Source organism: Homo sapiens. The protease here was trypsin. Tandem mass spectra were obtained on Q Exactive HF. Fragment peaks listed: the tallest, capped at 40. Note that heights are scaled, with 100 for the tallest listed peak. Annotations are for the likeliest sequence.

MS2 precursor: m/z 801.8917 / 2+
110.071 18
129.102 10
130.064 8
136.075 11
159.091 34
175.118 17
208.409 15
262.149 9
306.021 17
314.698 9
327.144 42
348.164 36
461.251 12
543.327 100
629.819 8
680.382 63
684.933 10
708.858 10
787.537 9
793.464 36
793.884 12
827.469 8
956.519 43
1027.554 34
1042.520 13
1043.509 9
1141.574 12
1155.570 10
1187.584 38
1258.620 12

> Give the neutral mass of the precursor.
1601.769 Da; that is (m/z − 1.00728) times 2.

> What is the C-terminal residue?
Residue: arginine (R).

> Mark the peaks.
175.118 y1+, 262.149 y2+, 543.327 y5+, 680.382 y6+, 793.464 y7+, 956.519 y8+, 1027.554 y9+, 1187.584 y10+, 1258.620 y11+, 629.819 y11++, 708.858 y13++, 327.144 b3-H2O+, 110.071 immonium H, 136.075 immonium Y, 159.091 immonium W

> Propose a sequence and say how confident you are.
WSAAC(cam)AYLHPALSR
Confidence in the match: high

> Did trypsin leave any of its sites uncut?
No missed sites.

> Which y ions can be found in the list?
y1, y2, y5, y6, y7, y8, y9, y10, y11 and y13.

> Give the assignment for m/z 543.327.
m/z 543.327 = y5+; the last 5 residues (PALSR), charge 1+.

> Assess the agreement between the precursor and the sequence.
By calculation the m/z is 801.8959, which means an error of -5.3 ppm.